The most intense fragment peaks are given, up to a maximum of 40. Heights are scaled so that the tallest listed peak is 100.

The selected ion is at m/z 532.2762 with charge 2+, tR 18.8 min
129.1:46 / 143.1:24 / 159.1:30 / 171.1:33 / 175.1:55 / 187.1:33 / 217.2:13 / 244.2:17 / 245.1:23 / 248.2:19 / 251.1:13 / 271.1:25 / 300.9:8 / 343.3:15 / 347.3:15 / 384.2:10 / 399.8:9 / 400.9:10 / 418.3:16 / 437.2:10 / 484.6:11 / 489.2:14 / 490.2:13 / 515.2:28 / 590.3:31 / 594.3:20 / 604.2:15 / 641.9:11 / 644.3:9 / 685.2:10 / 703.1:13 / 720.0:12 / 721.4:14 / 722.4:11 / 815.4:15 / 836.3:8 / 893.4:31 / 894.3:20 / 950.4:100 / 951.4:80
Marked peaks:
129.1 → y1-H2O
143.1 → a2
171.1 → b2
245.1 → y5++
248.2 → y2
343.3 → b4
347.3 → y3
418.3 → y4
489.2 → y5
590.3 → y6
721.4 → y7
836.3 → y8
893.4 → y9
894.3 → y9 M+1
950.4 → y10
Peptide matches:
1) IGGDMTAAVTK | 0.99
Calculated mass: 1062.5379 Da | Precursor error: -0.1 ppm | Matched intensity: 46% | Backbone bonds with an ion: 9 of 10 | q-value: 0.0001 | Observed mass: 1062.538 Da

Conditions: The biological source of the sample is Xenopus laevis. Sample conditions: material: egg extract; extract: biotinylated H3.3 N-terminal tail peptide pull-down, streptavidin beads. The peptides result from digestion with trypsin. How were the spectra acquired? On Orbitrap Fusion, using HCD. Expect fragment mass errors of up to 0.5 m/z.